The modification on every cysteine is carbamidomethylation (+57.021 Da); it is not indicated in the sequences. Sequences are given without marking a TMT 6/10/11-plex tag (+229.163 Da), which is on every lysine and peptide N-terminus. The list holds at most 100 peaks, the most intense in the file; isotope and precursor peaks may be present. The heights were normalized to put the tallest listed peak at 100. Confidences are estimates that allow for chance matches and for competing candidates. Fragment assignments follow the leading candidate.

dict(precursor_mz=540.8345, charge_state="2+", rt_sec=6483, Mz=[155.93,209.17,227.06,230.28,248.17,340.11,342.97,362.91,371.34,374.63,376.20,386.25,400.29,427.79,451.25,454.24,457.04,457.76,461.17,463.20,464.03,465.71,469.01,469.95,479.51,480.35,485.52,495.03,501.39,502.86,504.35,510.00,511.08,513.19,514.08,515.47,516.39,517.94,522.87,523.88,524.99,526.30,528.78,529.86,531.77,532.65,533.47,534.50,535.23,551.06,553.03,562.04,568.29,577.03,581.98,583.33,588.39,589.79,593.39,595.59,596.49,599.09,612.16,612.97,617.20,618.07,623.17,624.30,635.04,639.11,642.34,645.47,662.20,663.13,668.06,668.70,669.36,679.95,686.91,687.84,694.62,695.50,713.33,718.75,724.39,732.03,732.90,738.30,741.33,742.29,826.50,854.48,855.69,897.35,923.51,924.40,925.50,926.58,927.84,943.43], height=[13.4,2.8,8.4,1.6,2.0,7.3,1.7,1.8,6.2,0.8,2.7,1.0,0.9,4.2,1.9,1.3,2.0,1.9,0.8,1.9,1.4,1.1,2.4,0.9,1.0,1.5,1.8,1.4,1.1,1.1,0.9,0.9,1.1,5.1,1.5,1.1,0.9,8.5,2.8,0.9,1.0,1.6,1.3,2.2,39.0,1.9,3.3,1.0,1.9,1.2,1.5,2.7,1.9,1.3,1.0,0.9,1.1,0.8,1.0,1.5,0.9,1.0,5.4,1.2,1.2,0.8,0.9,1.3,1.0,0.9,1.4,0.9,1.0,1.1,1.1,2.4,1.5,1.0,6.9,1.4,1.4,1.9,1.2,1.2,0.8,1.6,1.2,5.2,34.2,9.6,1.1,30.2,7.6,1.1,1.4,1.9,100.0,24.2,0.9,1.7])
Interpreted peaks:
y1 +H 155.93
y2 +A 227.06
y3 +L 340.11
y4 +E 469.01
y7 +GIV 738.30
b3 +IGI 513.19
b5 +VE 741.33
b6 +L 854.48
b7 +A 925.50
precursor-H2O 2+ 531.77
y4 M+1 469.95
b3 M+1 514.08
b5 M+1 742.29
b7 M+1 926.58
Potential peptides: {"IGIVELAH": "99%"}
PTMs: only the fixed ones; Theoretical neutral mass: 1079.6542 Da; Matched intensity: 65%; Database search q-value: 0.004; Stretches of unproven order: G2-I3

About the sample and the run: Organisms in this study: Homo sapiens and Mus musculus. Sample conditions: material: hippocampus; tmt channels: Ubqln2 knockout and wild type littermates mixed; method: TMT10-plex SPS-MS3, Orbitrap Fusion; fraction: 9. Protein digestion was performed with trypsin. These are CID spectra. The fragment scans are low resolution (about ±0.5 m/z).